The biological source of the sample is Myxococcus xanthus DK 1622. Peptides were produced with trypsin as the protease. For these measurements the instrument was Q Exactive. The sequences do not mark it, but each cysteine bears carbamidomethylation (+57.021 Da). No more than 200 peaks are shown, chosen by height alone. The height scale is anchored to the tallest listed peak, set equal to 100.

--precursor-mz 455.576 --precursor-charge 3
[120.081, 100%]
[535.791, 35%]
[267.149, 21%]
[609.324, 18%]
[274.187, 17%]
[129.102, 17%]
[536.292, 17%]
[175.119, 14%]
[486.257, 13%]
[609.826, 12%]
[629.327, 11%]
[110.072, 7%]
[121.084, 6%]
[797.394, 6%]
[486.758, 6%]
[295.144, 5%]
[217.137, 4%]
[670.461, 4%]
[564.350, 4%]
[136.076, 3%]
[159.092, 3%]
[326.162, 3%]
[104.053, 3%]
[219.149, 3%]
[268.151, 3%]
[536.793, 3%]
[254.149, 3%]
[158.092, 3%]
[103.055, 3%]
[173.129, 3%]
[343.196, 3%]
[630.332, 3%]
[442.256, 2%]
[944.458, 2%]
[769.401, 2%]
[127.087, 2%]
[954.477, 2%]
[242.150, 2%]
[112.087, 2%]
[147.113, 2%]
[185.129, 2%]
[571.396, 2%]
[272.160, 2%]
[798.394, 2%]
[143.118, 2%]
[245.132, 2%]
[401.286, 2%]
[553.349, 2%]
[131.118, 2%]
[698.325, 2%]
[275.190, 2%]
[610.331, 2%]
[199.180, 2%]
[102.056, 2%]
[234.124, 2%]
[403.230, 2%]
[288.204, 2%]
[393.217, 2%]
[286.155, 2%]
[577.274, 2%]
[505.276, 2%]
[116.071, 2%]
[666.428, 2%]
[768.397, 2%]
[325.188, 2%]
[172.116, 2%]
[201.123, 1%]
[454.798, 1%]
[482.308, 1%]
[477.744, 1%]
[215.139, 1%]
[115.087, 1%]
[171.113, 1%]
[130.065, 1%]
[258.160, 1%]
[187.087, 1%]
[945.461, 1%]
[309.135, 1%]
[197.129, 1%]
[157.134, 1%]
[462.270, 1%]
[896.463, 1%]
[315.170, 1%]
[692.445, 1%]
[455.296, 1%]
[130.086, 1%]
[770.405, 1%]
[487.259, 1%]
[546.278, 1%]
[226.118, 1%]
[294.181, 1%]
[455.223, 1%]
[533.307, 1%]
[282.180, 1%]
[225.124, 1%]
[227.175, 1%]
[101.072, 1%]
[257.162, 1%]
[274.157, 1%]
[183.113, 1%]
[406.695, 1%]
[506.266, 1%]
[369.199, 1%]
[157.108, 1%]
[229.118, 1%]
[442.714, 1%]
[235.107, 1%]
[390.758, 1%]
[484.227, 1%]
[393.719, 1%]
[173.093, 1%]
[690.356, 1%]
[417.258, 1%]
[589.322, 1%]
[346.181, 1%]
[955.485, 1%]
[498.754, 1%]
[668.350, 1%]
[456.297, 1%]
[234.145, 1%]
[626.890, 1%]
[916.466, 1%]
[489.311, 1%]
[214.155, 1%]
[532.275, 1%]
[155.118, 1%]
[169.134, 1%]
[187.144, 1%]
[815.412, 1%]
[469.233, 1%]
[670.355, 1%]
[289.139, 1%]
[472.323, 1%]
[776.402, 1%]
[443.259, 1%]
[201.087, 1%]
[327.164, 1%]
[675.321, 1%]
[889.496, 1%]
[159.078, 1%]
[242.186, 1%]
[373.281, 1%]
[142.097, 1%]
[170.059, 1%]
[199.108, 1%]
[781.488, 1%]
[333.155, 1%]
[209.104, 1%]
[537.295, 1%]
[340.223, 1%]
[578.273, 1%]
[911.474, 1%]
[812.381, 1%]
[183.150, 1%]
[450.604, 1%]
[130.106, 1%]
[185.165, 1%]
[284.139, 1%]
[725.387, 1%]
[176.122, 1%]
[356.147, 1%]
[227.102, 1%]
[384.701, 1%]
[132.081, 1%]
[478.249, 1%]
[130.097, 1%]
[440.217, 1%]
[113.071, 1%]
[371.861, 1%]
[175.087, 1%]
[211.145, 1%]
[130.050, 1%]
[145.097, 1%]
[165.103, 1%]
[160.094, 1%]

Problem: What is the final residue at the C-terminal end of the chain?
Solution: R, arginine.

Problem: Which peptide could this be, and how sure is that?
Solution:
1) FFVWRPEEVR | firm, 99%

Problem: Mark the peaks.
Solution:
y(1)	175.119
y(2)	274.187
y(3)	403.230
y(4)	532.275
y(5)	629.327
y(5)(2+)	315.170
y(6)(2+)	393.217
y(7)(2+)	486.257
y(8)(2+)	535.791
y(9)(2+)	609.324
b(2)	295.144
y(1)-H2O	157.108
y(1)-NH3	158.092
y(2)-NH3	257.162
y(6)-NH3	768.397
y(6)-NH3(2+)	384.701
y(7)-NH3	954.477
y(7)-NH3(2+)	477.744
a(2)	267.149
internal PE-CO	199.108
internal EV-CO	201.123
internal PE	227.102
internal EV	229.118
internal VW-CO	258.160
internal VW	286.155
internal PEE	356.147
internal VWR	442.256
internal FVWR	589.322
E immonium	102.056
R-NH3 immonium	112.087
F immonium	120.081
W immonium	159.092
F immonium 13C	121.084
W immonium 13C	160.094
y(1) 13C	176.122
a(2) 13C	268.151
y(2) 13C	275.190
y(6)(2+) 13C	393.719
internal VWR 13C	443.259
y(7)-NH3(2+) 13C	478.249
y(7)(2+) 13C	486.758
y(7)(2+) 13C2	487.259
y(8)(2+) 13C	536.292
y(8)(2+) 13C2	536.793
y(8)(2+) 13C3	537.295
y(9)(2+) 13C	609.826
y(9)(2+) 13C2	610.331
y(5) 13C	630.332
y(7)-NH3 13C	955.485

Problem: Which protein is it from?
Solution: Spermatogenesis-associated protein 20-like TRX domain-containing protein (MXAN_5954, Q1CZT2), residues 338 to 347.

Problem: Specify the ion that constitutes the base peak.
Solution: What appears at m/z 120.081 is F immonium, namely the immonium ion of phenylalanine.